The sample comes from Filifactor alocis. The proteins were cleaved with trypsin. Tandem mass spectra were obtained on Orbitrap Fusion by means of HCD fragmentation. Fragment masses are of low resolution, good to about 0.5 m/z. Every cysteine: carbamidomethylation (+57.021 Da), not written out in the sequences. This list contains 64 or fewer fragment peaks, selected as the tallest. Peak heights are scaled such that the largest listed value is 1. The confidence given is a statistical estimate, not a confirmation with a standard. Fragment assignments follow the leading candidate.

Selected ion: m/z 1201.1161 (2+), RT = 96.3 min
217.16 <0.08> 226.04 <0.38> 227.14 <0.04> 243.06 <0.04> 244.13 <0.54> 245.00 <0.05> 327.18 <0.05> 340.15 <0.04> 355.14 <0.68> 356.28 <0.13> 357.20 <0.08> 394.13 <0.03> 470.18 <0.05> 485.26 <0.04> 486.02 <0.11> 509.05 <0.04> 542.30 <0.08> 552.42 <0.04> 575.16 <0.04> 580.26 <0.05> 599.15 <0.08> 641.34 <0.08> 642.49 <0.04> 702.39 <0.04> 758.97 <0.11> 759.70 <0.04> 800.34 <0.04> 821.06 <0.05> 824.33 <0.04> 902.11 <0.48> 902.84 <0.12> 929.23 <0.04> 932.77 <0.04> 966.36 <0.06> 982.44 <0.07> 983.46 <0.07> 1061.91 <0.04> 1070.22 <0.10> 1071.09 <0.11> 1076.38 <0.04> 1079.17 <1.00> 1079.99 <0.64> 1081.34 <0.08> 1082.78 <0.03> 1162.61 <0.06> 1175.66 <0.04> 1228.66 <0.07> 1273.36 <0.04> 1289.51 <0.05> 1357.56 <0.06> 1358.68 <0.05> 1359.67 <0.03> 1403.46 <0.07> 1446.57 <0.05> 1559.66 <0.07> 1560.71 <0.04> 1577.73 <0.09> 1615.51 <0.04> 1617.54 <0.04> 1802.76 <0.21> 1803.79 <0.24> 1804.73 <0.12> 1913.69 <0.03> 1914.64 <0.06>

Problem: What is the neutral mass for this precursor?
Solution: M = (m/z − 1.00728) × 2 = 2400.218 Da.

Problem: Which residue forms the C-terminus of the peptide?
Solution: Residue: lysine (K).

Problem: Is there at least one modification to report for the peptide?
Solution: Modifications to report: none.

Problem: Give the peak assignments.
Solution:
217.16 a2
226.04 y2-H2O
244.13 y2
340.15 y3-NH3
357.20 y3
470.18 b4
485.26 y5
542.30 y6
599.15 b5
641.34 y7
642.49 y7 13C
824.33 b8
902.11 y18^2
966.36 y19^2
982.44 y10
1070.22 y21-H2O^2
1079.17 y21^2
1228.66 y12
1357.56 y13
1358.68 y13 13C
1559.66 y15-H2O
1577.73 y15
1802.76 y18
1803.79 y18 13C

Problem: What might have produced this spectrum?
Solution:
  MIPQEPGAGYEFVNNIVGGAIPK, 99%

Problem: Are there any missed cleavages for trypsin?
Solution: None present.